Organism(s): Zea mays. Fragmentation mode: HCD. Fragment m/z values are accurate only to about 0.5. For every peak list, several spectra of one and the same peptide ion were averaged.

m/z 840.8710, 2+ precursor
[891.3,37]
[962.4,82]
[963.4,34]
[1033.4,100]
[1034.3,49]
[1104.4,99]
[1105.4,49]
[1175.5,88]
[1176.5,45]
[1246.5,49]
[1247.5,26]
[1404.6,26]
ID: FESAAAAAAEEEVDDR (probable)
Explained intensity: 100%
Bonds covered: 7 of 15
Order taken from the database: F1-E2, S3-A4, E10-R16
Ions assigned:
- 891.3: y(7)
- 962.4: y(8)
- 963.4: y(8) 13C
- 1033.4: y(9)
- 1034.3: y(9) 13C
- 1104.4: y(10)
- 1105.4: y(10) 13C
- 1175.5: y(11)
- 1176.5: y(11) 13C
- 1246.5: y(12)
- 1247.5: y(12) 13C
- 1404.6: y(14)